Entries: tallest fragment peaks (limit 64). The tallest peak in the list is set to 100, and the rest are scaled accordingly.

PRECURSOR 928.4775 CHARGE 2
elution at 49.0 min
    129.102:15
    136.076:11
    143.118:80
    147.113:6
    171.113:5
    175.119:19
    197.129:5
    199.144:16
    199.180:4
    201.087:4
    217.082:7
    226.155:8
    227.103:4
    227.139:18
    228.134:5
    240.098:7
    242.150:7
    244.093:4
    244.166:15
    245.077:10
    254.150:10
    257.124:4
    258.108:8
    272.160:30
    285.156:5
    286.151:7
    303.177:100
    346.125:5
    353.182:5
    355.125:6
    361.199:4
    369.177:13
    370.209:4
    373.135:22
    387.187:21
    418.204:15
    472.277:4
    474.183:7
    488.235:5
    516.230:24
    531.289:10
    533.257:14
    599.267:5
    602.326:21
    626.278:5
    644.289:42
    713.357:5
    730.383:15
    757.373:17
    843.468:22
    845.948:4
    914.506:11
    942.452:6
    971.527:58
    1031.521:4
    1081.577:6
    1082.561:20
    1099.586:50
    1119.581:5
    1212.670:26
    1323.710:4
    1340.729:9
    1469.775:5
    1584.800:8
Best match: [+57.0215]-LTDEQIQGALQALDQR
Reliability: high
Modified residues: carbamidomethylation on the N-terminus
Monoisotopic mass: 1854.9436 Da
Mass error: -1.7 ppm
Intensity explained: 84%
Cleavages seen: 15 of 15
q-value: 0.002
Species: Aliivibrio salmonicida
Measured neutral mass: 1854.940 Da
Peak identities:
143.118 → a1
171.113 → b1
175.119 → y1
217.082 → int(TD)
240.098 → int(EQ-H2O)
242.150 → int(QI)
244.093 → int(DQ)
244.166 → a2
245.077 → int(DE)
254.150 → b2-H2O
257.124 → int(QGA)
258.108 → int(EQ)
272.160 → b2
286.151 → y2-NH3
303.177 → y2
346.125 → int(TDE)
355.125 → int(DEQ-H2O)
369.177 → b3-H2O
370.209 → int(QIQ)
373.135 → int(DEQ)
387.187 → b3
418.204 → y3
474.183 → int(TDEQ)
488.235 → a4
516.230 → b4
531.289 → y4
602.326 → y5
626.278 → b5-H2O
644.289 → b5
713.357 → y6-NH3
730.383 → y6
757.373 → b6
843.468 → y7
914.506 → y8
942.452 → b8
971.527 → y9
1081.577 → y10-H2O
1082.561 → y10-NH3
1099.586 → y10
1212.670 → y11
1323.710 → y12-NH3
1340.729 → y12
1469.775 → y13
1584.800 → y14

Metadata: Sample from Aliivibrio salmonicida LFI1238. Digestion was done with trypsin. The peptide ions were fragmented by HCD; the mass spectrometer was Q Exactive.